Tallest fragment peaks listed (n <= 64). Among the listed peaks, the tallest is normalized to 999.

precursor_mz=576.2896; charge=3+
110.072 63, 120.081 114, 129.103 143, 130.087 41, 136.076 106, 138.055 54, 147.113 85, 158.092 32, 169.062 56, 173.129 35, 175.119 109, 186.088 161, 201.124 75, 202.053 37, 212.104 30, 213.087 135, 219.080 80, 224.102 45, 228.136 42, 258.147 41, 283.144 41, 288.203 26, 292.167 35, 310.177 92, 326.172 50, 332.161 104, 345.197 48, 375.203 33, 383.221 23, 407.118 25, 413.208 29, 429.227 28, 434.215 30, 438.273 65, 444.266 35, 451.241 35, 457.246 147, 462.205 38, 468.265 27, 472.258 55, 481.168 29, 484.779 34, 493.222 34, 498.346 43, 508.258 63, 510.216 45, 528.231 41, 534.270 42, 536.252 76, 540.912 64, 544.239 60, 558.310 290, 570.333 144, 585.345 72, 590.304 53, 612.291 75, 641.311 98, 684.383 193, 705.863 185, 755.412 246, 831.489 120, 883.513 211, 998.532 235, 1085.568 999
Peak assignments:
  147.113 y1 +K
  438.273 y3 +YK
  585.345 y4 +F
  883.513 y7 +LNA
  998.532 y8 +D
  1085.568 y9 +S
  705.863 y12++ +PDI
  186.088 b2 +AN
  129.103 y1-H2O
  130.087 y1-NH3
  169.062 b2-NH3
  158.092 a2
  173.129 int IS-CO
  201.124 int IS
  213.087 int PD
  228.136 int LN
  292.167 int YK
  326.172 int PDI
  528.231 int PDISD
  120.081 imm F
  136.076 imm Y
ID: ANMPDISDLNAFYKK
Certainty: probable, 95%
Molecular formula: C77H119N19O24S | Matched intensity: 49% | Bond coverage: 8 of 14 | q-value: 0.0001

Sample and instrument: The study covers Homo sapiens and Toxoplasma gondii RH. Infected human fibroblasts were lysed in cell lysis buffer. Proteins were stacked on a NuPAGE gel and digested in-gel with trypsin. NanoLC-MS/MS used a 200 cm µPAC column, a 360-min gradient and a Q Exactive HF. Experimental condition: strain: RH AP2XII-1 mAID / AP2XI-2 mAID; material: infected human foreskin fibroblast cells; genotype: AP2XII-1 and AP2XI-2 conditional double knockdown (auxin-inducible degron); treatment: indole-3-acetic acid (AP2 depletion); time: 48 h; medium: DMEM with 10% fetal bovine serum. The digestion used trypsin. Instrument = Q Exactive HF.